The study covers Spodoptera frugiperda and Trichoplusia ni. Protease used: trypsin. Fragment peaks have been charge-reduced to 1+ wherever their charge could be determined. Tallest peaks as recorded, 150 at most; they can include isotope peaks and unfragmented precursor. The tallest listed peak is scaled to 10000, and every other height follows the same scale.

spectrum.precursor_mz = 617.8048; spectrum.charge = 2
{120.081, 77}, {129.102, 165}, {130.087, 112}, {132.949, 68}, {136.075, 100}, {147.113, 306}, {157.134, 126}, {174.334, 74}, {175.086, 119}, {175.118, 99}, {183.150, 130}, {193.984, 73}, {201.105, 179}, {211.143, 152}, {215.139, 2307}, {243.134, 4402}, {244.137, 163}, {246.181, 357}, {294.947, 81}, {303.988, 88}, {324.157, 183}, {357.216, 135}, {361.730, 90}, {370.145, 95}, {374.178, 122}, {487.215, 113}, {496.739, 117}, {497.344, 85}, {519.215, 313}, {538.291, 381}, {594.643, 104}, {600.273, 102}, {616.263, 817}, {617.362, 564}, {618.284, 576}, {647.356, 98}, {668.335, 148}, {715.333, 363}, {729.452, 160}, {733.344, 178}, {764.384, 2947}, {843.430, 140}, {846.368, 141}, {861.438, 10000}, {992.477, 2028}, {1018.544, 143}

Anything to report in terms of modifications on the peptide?
No, none.

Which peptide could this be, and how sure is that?
LEMPPEYEVK
Reliability: 0.99
Other possibilities: none in contention

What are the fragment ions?
129.102: y1-18
130.087: y1-17
136.075: immonium Y
147.113: y1
215.139: a2
243.134: b2
244.137: b2 M+1
246.181: y2
324.157: int. PPE
357.216: y3-18
374.178: b3
496.739: y8(2+)
538.291: y4
616.263: int. PPEYE
715.333: int. PPEYEV
764.384: y6
843.430: y7-18
861.438: y7
992.477: y8

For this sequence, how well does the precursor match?
The m/z calculates to 617.8048, so the error is -0.1 ppm.